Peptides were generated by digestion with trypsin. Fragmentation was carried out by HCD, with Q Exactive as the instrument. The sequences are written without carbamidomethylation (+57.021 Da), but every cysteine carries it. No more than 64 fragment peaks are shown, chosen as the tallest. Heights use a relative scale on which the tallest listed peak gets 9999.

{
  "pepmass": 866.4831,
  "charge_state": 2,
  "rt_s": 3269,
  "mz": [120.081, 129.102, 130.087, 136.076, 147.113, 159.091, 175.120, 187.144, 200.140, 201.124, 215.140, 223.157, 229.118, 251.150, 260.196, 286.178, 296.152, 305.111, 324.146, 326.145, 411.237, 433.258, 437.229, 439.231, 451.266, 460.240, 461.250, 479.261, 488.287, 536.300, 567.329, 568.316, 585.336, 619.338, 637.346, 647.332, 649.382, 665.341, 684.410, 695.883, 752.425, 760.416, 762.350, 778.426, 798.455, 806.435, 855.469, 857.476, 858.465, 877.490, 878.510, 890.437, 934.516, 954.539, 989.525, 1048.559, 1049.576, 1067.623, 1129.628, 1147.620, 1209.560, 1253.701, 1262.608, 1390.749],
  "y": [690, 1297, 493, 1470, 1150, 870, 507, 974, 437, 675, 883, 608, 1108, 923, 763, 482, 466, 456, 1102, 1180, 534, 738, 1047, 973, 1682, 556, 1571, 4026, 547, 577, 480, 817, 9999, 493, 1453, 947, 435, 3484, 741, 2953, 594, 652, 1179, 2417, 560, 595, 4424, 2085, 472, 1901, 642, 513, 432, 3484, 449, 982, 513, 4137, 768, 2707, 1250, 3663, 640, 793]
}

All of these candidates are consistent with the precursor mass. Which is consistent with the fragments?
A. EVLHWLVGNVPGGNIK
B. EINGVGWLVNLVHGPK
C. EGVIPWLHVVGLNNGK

Answer: A
Ion types: b and y; matched: 21 for A, 1 for B and 1 for C.

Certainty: 99%
Explained peaks: 147.113 (y1) | 260.196 (y2) | 488.287 (y5) | 585.336 (y6) | 684.410 (y7) | 798.455 (y8) | 855.469 (y9) | 954.539 (y10) | 1067.623 (y11) | 1253.701 (y12) | 1390.749 (y13) | 695.883 (y13²⁺) | 752.425 (y14²⁺) | 229.118 (b2) | 479.261 (b4) | 665.341 (b5) | 778.426 (b6) | 877.490 (b7) | 934.516 (b8) | 1048.559 (b9) | 1147.620 (b10) | 129.102 (y1-H2O) | 130.087 (y1-NH3) | 461.250 (b4-H2O) | 647.332 (b5-H2O) | 760.416 (b6-H2O) | 201.124 (a2) | 451.266 (a4) | 637.346 (a5) | 857.476 (parent-H2O²⁺) | 223.157 (internal LH-CO) | 251.150 (internal LH) | 296.152 (internal HW-CO) | 324.146 (internal HW) | 326.145 (internal PGGN) | 437.229 (internal LHW) | 439.231 (internal PGGNI) | 536.300 (internal VLHW) | 159.091 (imm W)